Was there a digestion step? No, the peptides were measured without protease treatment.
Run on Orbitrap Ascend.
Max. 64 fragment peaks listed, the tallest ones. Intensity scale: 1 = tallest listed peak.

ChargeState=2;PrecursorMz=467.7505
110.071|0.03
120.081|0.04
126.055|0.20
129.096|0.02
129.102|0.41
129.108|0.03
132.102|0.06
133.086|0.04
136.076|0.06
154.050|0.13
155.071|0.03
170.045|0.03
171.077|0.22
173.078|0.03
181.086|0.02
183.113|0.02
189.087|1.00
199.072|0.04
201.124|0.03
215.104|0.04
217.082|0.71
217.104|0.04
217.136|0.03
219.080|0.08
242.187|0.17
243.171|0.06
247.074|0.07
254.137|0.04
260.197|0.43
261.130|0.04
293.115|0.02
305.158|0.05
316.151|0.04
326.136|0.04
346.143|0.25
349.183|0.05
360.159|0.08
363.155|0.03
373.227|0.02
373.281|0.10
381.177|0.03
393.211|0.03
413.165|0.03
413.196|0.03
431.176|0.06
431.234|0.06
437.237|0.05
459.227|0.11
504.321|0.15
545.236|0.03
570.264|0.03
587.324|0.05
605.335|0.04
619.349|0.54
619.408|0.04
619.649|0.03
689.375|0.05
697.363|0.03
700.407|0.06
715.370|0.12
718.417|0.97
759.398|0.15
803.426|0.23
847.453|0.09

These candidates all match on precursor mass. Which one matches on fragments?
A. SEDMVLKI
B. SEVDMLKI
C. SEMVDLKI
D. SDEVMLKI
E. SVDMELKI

Option: B; peptide: SEVDMLKI. b and y ions that find a matching peak: 6 for A, 10 for B, 6 for C, 6 for D and 4 for E.

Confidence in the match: 99%
Labelled peaks:
132.102: y1+
260.197: y2+
373.281: y3+
504.321: y4+
619.349: y5+
718.417: y6+
847.453: y7+
217.082: b2+
316.151: b3+
431.176: b4+
242.187: y2-H2O+
243.171: y2-NH3+
700.407: y6-H2O+
199.072: b2-H2O+
413.165: b4-H2O+
189.087: a2+
215.104: int(VD)
219.080: int(DM-CO)
247.074: int(DM)
346.143: int(VDM)
360.159: int(DML)
373.227: int(MLK)
459.227: int(VDML)